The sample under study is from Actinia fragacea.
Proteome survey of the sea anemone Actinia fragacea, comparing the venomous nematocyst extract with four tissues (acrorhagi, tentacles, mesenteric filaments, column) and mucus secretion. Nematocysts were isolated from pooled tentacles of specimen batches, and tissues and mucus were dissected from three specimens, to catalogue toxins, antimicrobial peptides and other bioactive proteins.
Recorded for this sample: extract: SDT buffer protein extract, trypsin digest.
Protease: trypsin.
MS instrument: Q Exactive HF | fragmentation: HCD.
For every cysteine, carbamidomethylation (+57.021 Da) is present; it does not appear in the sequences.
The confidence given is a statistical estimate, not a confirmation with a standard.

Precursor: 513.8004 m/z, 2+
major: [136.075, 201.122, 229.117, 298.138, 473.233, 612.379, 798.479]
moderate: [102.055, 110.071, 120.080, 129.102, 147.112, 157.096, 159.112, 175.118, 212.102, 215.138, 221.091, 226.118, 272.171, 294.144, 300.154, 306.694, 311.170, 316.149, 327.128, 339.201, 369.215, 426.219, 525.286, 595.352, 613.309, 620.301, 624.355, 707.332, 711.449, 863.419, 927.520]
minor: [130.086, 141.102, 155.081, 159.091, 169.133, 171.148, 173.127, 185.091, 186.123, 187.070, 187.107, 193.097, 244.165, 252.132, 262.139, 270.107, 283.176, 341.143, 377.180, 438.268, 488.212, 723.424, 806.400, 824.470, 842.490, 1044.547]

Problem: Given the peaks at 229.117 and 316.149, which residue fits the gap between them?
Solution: The match is serine (S): gap 87.032, residue mass 87.032.

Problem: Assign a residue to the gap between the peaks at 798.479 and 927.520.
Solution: Taking the difference yields 129.041, in agreement with glutamate (E), residue mass 129.043.

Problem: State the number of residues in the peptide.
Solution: It has 9 residues.

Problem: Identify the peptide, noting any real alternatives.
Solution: VESVPQIVR
How sure: confident, 99%

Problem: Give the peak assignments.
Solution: 175.118 (y1), 612.379 (y5), 306.694 (y5++), 711.449 (y6), 798.479 (y7), 927.520 (y8), 229.117 (b2), 316.149 (b3), 595.352 (y5-NH3), 298.138 (b3-H2O), 201.122 (a2), 159.112 (internal-SV-CO), 187.107 (internal-SV), 226.118 (internal-PQ), 339.201 (internal-PQI), 438.268 (internal-VPQI), 102.055 (Imm-E)

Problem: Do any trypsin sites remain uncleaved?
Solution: It has none.

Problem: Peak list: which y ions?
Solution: y1, y5, y6, y7 and y8.

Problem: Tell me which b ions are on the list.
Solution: b2 and b3.

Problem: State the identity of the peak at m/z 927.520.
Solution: The ion at m/z 927.520 is y8, corresponding to the last 8 residues (ESVPQIVR), charge 1+.